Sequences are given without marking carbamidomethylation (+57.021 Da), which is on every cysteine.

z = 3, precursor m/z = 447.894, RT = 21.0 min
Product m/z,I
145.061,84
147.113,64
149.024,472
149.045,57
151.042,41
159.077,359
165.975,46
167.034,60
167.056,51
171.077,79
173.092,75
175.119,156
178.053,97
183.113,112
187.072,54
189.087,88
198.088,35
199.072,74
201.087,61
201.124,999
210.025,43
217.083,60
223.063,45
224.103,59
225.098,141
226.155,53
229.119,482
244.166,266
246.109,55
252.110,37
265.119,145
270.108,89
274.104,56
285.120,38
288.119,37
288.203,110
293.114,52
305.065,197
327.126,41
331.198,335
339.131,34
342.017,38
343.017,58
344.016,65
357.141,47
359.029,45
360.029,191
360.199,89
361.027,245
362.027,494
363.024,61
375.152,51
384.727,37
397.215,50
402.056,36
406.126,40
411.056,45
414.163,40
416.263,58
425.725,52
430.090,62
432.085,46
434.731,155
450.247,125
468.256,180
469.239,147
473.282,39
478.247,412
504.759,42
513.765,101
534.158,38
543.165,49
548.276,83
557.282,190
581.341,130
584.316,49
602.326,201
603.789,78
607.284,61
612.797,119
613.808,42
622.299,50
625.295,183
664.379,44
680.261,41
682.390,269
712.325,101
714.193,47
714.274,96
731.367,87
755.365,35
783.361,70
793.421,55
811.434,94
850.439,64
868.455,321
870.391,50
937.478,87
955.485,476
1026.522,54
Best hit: VESASGETLHSPK, 0.99
Modified residues: none | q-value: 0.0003 | Order not fixed by the main ion series: V1-E2
Interpreted peaks:
201.12  a(2)
229.12  b(2)
955.49  y(9)
478.25  y(9) 2+
159.08  int. SA
331.20  y(3)
868.46  y(8)
682.39  y(6)
244.17  y(2)
557.28  y(11) 2+
468.26  y(4)
434.73  y(8) 2+
469.24  y(9)-H2O 2+
225.10  int. HS
581.34  y(5)
450.25  y(4)-H2O
612.80  y(12)-H2O 2+
513.77  y(10) 2+
811.43  y(7)
270.11  int. ESA-H2O
189.09  int. ES-CO
937.48  y(9)-H2O
145.06  int. SG
548.28  y(11)-H2O 2+
199.07  int. ES-H2O
147.11  y(1)
850.44  y(8)-H2O
217.08  int. ES
274.10  int. SGE
246.11  int. SAS
793.42  y(7)-H2O
1026.52  y(10)
187.07  int. GE
226.16  y(2)-H2O
425.73  y(8)-H2O 2+
375.15  int. ESAS
397.22  y(7)-H2O 2+
664.38  y(6)-H2O
504.76  y(10)-H2O 2+
288.12  int. ESA

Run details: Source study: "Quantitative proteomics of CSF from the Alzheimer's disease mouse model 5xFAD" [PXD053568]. Derived from Mus musculus. 5 µL CSF digested with LysC/trypsin in ammonium bicarbonate with deoxycholate, reduced and alkylated, STAGE-tip C18 desalting; EASY-nLC 1000, 120 min gradient, Q Exactive HF, DDA and DIA; label-free quantification. Experimental condition: material: cerebrospinal fluid. Digestion was done with trypsin. MS instrument: Q Exactive HF | fragmentation: HCD.